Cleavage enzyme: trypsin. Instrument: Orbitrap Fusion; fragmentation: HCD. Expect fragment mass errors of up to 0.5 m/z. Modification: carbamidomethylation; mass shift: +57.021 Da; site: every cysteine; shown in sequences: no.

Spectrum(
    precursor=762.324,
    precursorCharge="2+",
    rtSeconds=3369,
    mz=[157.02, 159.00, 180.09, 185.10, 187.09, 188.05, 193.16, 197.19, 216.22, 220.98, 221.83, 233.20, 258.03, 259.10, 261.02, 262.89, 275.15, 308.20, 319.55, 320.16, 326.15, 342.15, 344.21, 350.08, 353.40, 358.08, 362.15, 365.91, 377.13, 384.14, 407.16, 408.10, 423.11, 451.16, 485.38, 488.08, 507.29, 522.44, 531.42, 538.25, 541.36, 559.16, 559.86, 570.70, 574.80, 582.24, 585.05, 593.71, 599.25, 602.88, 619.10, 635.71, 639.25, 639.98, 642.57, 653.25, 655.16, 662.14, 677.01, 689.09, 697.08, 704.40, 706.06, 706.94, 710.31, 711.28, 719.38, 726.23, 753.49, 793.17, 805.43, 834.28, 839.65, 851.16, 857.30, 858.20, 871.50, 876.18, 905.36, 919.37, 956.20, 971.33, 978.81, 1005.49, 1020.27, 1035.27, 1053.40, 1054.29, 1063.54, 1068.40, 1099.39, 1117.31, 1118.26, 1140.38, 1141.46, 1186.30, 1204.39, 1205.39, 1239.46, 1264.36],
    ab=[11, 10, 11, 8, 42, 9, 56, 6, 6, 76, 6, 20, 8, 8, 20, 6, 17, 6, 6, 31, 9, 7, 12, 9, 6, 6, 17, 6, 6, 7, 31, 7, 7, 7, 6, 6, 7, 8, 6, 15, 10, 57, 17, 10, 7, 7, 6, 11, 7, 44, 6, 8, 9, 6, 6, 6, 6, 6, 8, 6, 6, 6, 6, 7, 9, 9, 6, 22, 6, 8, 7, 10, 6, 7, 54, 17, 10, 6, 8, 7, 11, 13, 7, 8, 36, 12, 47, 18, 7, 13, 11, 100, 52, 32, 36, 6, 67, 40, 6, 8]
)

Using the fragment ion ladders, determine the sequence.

The 2+ precursor at m/z 762.324 corresponds to a neutral mass of 1522.633 Da.

y ladder (C-terminus first), start = water + proton (19.018):
y? 423.11: +404.09 = an unresolved gap
y? 538.25: +115.14 = D
y? 639.25: +101.00 = T
y? 726.23: +86.98 = S
y? 857.30: +131.07 = M
y? 1020.27: +162.97 = Y
y? 1117.31: +97.04 = P
y? 1204.39: +87.08 = S
Between the last y ion and the whole peptide (MH+): 319.25 = tentatively R + Y, order unknown

b ladder as read from the N-terminus, with a proton (1.007) as the base:
b2 220.98: +219.97 = tentatively G + Y, order unknown
b3 320.16: +99.18 = V
b4 407.16: +87.00 = S

Partial sequence: <219.97>VSPYMSTD<404.09>.

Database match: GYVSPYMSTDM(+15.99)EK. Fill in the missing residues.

GY accounts for the 219.97 gap (calc. 220.085).
M(+15.99)EK accounts for the 404.09 gap (calc. 404.173).
Its calculated mass is 1522.632 Da, and the precursor gives 1522.633.

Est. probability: 99%
Interpreted peaks:
423.11	y(3)
538.25	y(4)
639.25	y(5)
726.23	y(6)
857.30	y(7)
1020.27	y(8)
1117.31	y(9)
559.16	y(9)++
1204.39	y(10)
602.88	y(10)++
220.98	b(2)
320.16	b(3)
407.16	b(4)
258.03	y(2)-H2O
259.10	y(2)-NH3
1099.39	y(9)-H2O
593.71	y(10)-H2O++
193.16	a(2)
408.10	b(4) iso1
858.20	y(7) iso1
1118.26	y(9) iso1
1205.39	y(10) iso1